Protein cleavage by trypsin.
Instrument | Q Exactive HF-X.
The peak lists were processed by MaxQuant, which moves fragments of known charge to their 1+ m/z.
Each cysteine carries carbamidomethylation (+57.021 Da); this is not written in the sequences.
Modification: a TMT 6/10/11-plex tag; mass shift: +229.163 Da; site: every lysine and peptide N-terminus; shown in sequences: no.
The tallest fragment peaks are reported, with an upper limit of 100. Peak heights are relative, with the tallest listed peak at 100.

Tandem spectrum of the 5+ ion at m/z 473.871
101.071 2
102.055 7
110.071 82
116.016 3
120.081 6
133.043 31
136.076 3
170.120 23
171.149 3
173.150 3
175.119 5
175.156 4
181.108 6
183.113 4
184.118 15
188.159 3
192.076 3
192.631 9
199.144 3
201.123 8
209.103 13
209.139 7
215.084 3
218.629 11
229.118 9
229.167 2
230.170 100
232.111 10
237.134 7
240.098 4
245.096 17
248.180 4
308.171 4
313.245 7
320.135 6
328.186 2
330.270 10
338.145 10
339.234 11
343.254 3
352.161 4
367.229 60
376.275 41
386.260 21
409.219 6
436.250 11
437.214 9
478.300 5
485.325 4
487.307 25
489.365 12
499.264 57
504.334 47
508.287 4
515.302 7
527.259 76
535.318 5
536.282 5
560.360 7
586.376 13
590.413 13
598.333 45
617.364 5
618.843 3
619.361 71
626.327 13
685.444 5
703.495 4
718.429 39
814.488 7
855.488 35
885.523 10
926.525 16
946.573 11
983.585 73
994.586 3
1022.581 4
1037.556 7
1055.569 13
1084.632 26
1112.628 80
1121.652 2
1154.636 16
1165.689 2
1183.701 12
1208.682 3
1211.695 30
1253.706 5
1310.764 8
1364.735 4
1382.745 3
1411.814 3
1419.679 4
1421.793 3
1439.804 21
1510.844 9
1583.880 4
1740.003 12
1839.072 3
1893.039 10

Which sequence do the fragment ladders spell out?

The 5+ precursor ion, m/z 473.871, has neutral mass 2364.319 Da.

Here is the y series, read from the C-terminus and starting from water plus a proton (19.018):
y1 376.275: +357.257 = K(+229.16)
y2 504.334: +128.059 = Q
y3 619.361: +115.027 = D
y4 718.429: +99.068 = V
y5 855.488: +137.059 = H
y6 926.525: +71.037 = A
y7 1055.569: +129.044 = E
y8 1154.636: +99.067 = V
y9 1253.706: +99.070 = V
y10 1382.745: +129.039 = E
y11 1740.003: +357.258 = K(+229.16)
y12 1839.072: +99.069 = V
Gap from the last y ion to MH+: 526.25 = a gap that fits C(+57.02) + H, after taking off the terminal +229.16 (order open)

b-ion series, N-terminus onward, starting at 1.007 (a proton):
b1 367.229: +366.222 = H with the terminal +229.16
b2 527.259: +160.030 = C(+57.02)
b3 626.327: +99.068 = V
b4 983.585: +357.258 = K(+229.16)
b5 1112.628: +129.043 = E
b6 1211.695: +99.067 = V
b7 1310.764: +99.069 = V
b8 1439.804: +129.040 = E
b9 1510.844: +71.040 = A

Assigned peptide HCVKEVVEAHVDQK, theoretical mass 2364.319 Da.

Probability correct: 99%
Assigned peaks:
376.275 → y1
504.334 → y2
619.361 → y3
718.429 → y4
855.488 → y5
926.525 → y6
1055.569 → y7
1154.636 → y8
1253.706 → y9
1382.745 → y10
1740.003 → y11
1839.072 → y12
367.229 → b1
184.118 → b1^2
527.259 → b2
626.327 → b3
983.585 → b4
1112.628 → b5
1211.695 → b6
1310.764 → b7
1439.804 → b8
1510.844 → b9
487.307 → y2-NH3
1037.556 → y7-H2O
618.843 → y9-NH3^2
1364.735 → y10-H2O
1421.793 → b8-H2O
339.234 → a1
499.264 → a2
598.333 → a3
1084.632 → a5
1183.701 → a6
1411.814 → a8
171.149 → VV-CO internal
181.108 → AH-CO internal
199.144 → VV internal
201.123 → EV-CO internal
209.103 → AH internal
209.139 → HV-CO internal
229.118 → EV internal
237.134 → HV internal
308.171 → AHV internal
320.135 → EAH-H2O internal
328.186 → EVV internal
338.145 → EAH internal
352.161 → HVD internal
437.214 → VEAH internal
586.376 → VKE internal
617.364 → CVK internal
685.444 → VKEV internal
101.071 → imm. Q
102.055 → imm. E
110.071 → imm. H
133.043 → imm. C(cam)
230.170 → intact tag